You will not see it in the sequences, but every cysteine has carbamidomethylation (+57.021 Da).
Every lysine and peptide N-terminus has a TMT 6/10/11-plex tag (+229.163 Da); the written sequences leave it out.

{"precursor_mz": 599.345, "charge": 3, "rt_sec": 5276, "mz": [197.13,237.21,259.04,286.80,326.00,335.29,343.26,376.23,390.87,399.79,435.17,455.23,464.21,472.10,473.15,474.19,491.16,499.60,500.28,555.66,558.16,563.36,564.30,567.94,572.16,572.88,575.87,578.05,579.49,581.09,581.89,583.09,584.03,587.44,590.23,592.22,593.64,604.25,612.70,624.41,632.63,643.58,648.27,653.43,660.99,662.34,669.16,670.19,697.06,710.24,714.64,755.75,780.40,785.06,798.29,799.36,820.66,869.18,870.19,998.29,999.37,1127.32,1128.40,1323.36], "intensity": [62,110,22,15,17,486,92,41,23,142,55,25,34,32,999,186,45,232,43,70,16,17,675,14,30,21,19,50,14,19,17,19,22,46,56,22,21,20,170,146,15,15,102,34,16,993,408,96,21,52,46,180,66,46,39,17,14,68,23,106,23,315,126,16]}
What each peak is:
- 376.23: y1
- 473.15: y2
- 237.21: y2++
- 572.16: y3
- 669.16: y4
- 335.29: y4++
- 798.29: y5
- 399.79: y5++
- 464.21: y6++
- 343.26: b1
- 869.18: b6
- 435.17: b6++
- 998.29: b7
- 499.60: b7++
- 1127.32: b8
- 564.30: b8++
- 612.70: b9++
- 662.34: b10++
- 780.40: y5-H2O
- 474.19: y2 13C
- 670.19: y4 13C
- 799.36: y5 13C
- 870.19: b6 13C
- 999.37: b7 13C
- 1128.40: b8 13C
Possible sequences:
1. IPSDNLEEPVPK, secure, 99%
Modifications: only the fixed ones
Monoisotopic mass: 1795.0133 Da
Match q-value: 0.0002
Source protein: Activity-dependent neuroprotector homeobox protein (Adnp, Q9Z103)
Residues: 902-913
Neutral mass: 1795.013 Da
Stretches of unproven order: P2-L6

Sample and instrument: Origin (species): Mus musculus. The sample was digested using trypsin. Fragmentation used: CID. Expect fragment mass errors of up to 0.5 m/z.